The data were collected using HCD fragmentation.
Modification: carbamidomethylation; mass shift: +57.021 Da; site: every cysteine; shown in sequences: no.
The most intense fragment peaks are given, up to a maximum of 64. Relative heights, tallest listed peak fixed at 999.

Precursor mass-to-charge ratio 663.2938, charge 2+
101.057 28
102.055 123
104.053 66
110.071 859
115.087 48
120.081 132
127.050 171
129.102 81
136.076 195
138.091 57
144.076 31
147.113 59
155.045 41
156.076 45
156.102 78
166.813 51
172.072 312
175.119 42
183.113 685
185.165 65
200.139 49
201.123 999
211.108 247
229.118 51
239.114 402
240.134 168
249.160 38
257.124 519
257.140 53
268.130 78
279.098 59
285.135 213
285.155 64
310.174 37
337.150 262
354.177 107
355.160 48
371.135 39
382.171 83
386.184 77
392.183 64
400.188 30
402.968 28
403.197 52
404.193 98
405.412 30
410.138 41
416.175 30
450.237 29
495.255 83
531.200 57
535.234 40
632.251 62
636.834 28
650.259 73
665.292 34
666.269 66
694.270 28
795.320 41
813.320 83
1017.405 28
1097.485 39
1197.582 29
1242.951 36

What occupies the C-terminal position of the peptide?
Threonine, symbol T.

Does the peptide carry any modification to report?
The answer is no.

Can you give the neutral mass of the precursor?
Neutral mass = 2 × (m/z − 1.00728) = 1324.573 Da.

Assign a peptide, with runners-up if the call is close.
EVGNLYDMFHT
Chance of being right: 99%

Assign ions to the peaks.
- 102.055: a1
- 104.053: imm(M)
- 110.071: imm(H)
- 120.081: imm(F)
- 136.076: imm(Y)
- 144.076: int. GN-CO
- 172.072: int. GN
- 201.123: a2
- 211.108: b2-H2O
- 229.118: b2
- 239.114: y2-H2O
- 257.124: y2
- 257.140: int. FH-CO
- 268.130: b3-H2O
- 279.098: int. YD
- 285.135: int. FH
- 285.155: int. GNL
- 382.171: b4-H2O
- 386.184: y3-H2O
- 392.183: int. LYD
- 400.188: b4
- 404.193: y3
- 410.138: int. YDM
- 416.175: int. MFH
- 495.255: b5-H2O
- 531.200: int. DMFH
- 535.234: y4
- 632.251: y5-H2O
- 650.259: y5
- 795.320: y6-H2O
- 813.320: y6
- 1097.485: y9

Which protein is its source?
Deoxynucleoside triphosphate triphosphohydrolase SAMHD1 (SAMHD1, Q9Y3Z3), residues 355 to 365.

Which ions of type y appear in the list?
y2, y3, y4, y5, y6 and y9.

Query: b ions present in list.
b2 and b4.

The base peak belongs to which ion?
The peak at m/z 201.123 is assigned to a2, which represents the first 2 residues (EV), charge 1+, minus CO.